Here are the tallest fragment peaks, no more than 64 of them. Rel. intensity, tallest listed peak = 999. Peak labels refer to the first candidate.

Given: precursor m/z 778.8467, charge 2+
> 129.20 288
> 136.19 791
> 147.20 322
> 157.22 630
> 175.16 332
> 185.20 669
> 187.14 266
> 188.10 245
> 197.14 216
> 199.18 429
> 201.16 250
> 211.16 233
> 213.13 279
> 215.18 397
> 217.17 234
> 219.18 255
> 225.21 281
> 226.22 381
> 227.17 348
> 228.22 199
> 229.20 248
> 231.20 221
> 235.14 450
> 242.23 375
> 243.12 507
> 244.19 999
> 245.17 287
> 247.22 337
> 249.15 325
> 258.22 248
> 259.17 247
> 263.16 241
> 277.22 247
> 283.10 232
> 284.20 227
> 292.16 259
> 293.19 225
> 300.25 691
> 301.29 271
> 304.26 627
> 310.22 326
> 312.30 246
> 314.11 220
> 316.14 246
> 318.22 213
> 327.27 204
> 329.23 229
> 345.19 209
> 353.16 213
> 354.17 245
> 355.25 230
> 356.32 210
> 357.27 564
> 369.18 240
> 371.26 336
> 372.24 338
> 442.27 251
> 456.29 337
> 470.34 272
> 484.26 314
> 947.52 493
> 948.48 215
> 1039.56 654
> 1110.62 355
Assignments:
175.16,y1 +R
304.26,y2 +E
947.52,y8
1110.62,y9 +Y
185.20,b2 +AI
300.25,b3 +D
157.22,a2
136.19,imm(Y)
948.48,y8 M+1
Ranked matches:
- AIDFYGDENLDER | almost certain, 99%
Modified residues: none
Chemical formula: C67H97N17O26
Matched intensity: 22%
Protein: Protein crooked neck (LOC551756, A0A7M7TFR7)
Order taken from the database: A1-I2, G6-D11

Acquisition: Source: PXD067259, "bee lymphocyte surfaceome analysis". organism=Apis mellifera. Conditions of this sample: material: hemocytes; extract: cell-surface tryptic shaving peptides. The digestion used trypsin. Spectra from Orbitrap Exploris 240, fragmentation method HCD. Low-resolution MS/MS; allow 0.5 m/z on fragment masses.